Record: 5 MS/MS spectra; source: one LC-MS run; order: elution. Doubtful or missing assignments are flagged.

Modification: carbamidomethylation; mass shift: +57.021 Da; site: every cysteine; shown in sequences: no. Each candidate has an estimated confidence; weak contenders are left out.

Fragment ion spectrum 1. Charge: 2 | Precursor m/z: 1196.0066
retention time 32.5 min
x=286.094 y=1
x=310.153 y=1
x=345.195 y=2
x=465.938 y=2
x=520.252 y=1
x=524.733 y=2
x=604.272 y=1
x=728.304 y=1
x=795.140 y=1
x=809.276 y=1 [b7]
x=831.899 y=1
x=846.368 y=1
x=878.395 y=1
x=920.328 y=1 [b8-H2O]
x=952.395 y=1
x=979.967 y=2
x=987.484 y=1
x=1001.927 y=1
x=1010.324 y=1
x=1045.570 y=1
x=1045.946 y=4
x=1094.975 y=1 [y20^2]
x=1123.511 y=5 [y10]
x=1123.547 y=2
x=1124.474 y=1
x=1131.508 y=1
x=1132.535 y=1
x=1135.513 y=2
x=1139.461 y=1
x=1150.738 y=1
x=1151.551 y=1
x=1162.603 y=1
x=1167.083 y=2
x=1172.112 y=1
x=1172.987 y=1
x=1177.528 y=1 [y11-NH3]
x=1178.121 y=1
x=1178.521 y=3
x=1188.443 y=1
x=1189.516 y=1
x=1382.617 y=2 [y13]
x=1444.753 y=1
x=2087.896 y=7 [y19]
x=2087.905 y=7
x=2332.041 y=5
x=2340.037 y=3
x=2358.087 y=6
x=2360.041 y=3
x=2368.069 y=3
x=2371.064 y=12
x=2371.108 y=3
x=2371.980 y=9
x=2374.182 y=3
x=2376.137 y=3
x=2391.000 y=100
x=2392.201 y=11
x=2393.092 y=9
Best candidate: N[Deamidated]STPTM[Oxidation]CEASTANGEVEDYAVK, possible
Neutral mass: 2389.999 Da

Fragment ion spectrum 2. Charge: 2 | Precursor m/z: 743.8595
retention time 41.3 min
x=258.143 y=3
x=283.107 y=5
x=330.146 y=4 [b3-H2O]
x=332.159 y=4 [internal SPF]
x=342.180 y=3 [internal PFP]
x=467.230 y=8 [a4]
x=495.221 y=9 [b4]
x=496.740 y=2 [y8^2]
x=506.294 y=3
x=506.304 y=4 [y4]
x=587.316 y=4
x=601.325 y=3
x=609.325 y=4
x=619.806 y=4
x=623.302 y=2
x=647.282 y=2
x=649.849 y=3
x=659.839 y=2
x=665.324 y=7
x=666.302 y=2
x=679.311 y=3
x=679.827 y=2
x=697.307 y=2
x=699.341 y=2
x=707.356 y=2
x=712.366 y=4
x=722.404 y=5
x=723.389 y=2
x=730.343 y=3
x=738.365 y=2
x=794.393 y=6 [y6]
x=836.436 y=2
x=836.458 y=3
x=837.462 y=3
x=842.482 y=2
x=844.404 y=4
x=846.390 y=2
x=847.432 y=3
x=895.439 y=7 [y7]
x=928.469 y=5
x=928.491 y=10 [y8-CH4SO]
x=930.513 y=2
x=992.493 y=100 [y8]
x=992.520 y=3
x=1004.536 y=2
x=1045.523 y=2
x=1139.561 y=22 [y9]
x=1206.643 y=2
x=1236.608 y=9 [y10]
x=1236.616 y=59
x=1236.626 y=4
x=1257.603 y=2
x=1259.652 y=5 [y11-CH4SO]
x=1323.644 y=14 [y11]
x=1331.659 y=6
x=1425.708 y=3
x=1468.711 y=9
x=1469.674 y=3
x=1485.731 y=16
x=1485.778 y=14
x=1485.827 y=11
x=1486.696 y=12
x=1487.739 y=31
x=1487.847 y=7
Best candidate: YSPFPTQCLM[Oxidation]VK, confident
Modified residues: oxidation on M10
Theoretical neutral mass: 1485.6996 Da
Precursor error: +3.3 ppm
Backbone bonds with an ion: 7 of 11
Neutral mass: 1485.704 Da

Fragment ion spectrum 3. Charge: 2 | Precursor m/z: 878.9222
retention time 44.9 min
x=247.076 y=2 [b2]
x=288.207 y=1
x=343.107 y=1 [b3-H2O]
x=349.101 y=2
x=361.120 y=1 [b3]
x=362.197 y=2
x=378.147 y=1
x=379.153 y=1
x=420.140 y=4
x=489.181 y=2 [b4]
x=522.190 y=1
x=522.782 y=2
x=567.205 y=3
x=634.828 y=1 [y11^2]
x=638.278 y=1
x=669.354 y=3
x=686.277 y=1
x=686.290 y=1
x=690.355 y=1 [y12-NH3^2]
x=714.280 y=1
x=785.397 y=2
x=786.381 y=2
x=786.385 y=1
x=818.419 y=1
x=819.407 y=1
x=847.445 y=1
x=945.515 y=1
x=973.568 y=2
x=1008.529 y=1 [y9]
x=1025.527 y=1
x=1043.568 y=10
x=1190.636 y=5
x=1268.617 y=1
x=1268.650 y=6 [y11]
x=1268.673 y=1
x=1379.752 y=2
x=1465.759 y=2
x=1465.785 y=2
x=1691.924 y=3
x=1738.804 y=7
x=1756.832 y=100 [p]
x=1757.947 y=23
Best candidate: MDNQPYGNLFTTVQ[Deamidated]K, unlikely; alternatively MDNQPYGN[Deamidated]LFTTVQK, unlikely
Localization is not certain.
Neutral mass: 1755.830 Da

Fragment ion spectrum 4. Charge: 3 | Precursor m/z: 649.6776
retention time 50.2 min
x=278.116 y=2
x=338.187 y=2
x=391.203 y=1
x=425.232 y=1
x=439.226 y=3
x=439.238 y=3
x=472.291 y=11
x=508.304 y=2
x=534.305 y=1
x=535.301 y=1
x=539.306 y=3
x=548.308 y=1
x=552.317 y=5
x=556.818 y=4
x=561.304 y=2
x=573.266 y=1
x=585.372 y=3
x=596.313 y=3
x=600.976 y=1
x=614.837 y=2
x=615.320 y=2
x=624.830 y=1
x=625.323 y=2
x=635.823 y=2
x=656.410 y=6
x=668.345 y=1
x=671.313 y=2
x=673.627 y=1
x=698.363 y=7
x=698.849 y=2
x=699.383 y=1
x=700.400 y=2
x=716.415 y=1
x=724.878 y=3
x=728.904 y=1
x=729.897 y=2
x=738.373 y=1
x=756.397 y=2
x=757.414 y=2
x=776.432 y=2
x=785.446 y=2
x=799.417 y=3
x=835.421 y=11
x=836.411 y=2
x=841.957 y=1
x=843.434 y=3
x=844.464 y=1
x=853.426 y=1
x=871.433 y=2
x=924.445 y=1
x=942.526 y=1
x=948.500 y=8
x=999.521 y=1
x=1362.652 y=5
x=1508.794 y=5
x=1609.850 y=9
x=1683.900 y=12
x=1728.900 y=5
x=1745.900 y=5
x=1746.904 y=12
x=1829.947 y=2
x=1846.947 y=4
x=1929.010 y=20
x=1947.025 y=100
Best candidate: no peptide assigned
Neutral mass: 1946.011 Da

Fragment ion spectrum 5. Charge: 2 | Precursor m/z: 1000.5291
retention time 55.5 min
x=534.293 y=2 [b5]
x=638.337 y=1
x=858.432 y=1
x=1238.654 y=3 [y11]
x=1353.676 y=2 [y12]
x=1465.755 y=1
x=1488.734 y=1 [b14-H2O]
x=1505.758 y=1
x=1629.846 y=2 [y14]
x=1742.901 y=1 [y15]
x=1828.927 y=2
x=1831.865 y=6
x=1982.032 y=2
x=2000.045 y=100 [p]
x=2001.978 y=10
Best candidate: AVSIYLN[Deamidated]PTKDAMTIFSK, likely
Neutral mass: 1999.044 Da

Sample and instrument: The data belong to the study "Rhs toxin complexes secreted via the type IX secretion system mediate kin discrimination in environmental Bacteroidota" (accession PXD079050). The sample comes from Chryseobacterium nematophagum. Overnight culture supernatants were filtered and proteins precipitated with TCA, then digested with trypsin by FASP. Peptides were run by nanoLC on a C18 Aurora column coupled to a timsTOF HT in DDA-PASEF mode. Sample details: material: culture supernatant (secreted proteins); genotype: wild type; time: overnight culture; extract: TCA precipitation. Enzyme: trypsin. For these measurements the instrument was timsTOF HT.